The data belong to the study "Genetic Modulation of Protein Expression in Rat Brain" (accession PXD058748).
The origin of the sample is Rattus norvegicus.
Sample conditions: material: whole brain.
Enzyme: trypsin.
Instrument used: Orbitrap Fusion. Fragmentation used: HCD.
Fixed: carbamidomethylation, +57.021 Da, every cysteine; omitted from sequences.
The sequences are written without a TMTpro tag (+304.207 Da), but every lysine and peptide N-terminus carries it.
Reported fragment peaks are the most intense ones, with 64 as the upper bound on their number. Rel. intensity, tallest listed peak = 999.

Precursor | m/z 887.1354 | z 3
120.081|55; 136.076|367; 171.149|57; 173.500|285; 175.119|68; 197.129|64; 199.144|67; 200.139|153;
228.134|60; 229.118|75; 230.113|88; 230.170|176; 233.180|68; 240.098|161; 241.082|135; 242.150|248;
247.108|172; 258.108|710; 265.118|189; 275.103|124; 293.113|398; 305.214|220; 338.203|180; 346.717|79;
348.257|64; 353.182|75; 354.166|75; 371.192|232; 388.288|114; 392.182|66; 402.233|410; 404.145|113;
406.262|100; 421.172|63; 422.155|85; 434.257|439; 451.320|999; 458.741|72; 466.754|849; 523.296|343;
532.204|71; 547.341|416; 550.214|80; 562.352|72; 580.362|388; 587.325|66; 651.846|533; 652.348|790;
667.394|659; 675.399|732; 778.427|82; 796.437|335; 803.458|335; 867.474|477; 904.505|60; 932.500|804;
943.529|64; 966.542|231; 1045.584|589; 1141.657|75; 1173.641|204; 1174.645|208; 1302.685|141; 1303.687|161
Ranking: {"ELQQELQEYEVVAESEK": "99%"}
PTMs: only the fixed ones; Theoretical neutral mass: 2658.3885 Da; Precursor mass error: -1.6 ppm; Cleavages seen: 14 of 16; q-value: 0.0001; Observed mass: 2658.384 Da; Order taken from the database: Y9-V11
Peak labels: 136.076 = immonium Y, 171.149 = int(VV-CO), 199.144 = int(VV), 229.118 = int(EV), 230.113 = int(QE-CO), 240.098 = int(QE-H2O), 242.150 = int(LQ), 258.108 = int(QE), 265.118 = int(EY-CO), 275.103 = int(EY-H2O), 293.113 = int(EY), 305.214 = intact tag, 353.182 = int(QEL-H2O), 371.192 = int(QEL), 392.182 = int(YEV), 404.145 = int(EYE-H2O), 406.262 = a(1), 421.172 = int(QEY), 422.155 = int(EYE), 434.257 = b(1), 451.320 = y(1), 547.341 = b(2), 550.214 = int(QEYE), 562.352 = y(2)-H2O, 580.362 = y(2), 667.394 = y(3), 675.399 = b(3), 778.427 = y(4)-H2O, 796.437 = y(4), 803.458 = b(4), 867.474 = y(5), 904.505 = a(5), 932.500 = b(5), 966.542 = y(6), 1045.584 = b(6), 1173.641 = b(7), 1174.645 = b(7) iso1, 1302.685 = b(8), 1303.687 = b(8) iso1